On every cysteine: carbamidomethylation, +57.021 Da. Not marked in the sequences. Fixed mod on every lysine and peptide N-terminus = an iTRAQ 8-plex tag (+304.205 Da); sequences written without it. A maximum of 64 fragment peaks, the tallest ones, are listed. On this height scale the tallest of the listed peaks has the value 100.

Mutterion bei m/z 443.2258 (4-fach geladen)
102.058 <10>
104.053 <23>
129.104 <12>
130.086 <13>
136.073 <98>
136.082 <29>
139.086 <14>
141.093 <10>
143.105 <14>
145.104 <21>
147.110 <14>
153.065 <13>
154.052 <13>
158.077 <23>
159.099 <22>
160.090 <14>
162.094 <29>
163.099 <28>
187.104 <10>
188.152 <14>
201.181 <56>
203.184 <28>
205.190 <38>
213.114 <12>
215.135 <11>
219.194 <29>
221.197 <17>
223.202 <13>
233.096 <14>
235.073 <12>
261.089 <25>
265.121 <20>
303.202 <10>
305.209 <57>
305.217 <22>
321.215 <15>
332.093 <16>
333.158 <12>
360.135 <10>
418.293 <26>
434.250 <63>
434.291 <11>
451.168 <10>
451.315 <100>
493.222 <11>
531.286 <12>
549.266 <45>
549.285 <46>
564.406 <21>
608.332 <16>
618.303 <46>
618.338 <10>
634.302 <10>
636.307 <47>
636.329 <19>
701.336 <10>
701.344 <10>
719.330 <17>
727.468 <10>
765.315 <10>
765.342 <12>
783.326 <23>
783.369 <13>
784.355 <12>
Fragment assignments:
y1: 451.315
y2: 564.406
y3: 727.468
b1: 434.250
b2: 549.285
b3: 636.307
y1-17: 434.291
b3-18: 618.303
b4-18: 765.342
immonium M: 104.053
immonium Y: 136.073
Suggested sequence: EDSM[Oxidation]MEYLK (80%); else EDSMM[Oxidation]EYLK (15%)

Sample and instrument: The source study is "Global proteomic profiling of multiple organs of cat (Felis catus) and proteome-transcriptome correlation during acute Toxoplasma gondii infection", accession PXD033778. Material from Felis catus was analysed. Sample conditions: time: 7 days post-infection. The digest was prepared with trypsin. MS/MS acquired on TripleTOF 5600.